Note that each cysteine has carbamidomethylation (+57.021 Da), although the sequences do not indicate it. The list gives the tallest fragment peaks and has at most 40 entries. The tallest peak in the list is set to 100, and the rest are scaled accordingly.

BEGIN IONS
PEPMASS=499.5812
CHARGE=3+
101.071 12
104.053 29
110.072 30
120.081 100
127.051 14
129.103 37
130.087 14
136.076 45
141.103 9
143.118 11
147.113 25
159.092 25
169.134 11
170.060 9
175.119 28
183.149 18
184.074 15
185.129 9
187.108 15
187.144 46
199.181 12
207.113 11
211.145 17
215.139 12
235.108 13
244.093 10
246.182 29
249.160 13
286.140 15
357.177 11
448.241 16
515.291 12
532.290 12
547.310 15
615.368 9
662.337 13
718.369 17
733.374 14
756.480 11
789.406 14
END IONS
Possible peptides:
1) GDLAYLMADVSDVK (99%)
Calculated mass: 1495.7228 Da | Bond coverage: 8 of 13 | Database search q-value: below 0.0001 | Species: Neurospora crassa | Order not fixed by the main ion series: G1-L3, Y5-M7, S11-D12
Peak annotations: Y immonium 136.076, y_1-H2O 129.103, M immonium 104.053, y_2 246.182, y_1 147.113, y_4 448.241, b_3 286.140, y_5 547.310, y_7 733.374, y_1-NH3 130.087, y_6 662.337, b_4 357.177

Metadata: This one is from Neurospora crassa. Experimental condition: strain: FGSC 2489; genotype: wild type; medium: Vogel's salts, pre-grown on 2% sucrose; treatment: D-galacturonic acid + L-rhamnose; dose: 1 mM each; time: 2 minute. Peptides were produced with trypsin as the protease. The peptides were measured on Q Exactive.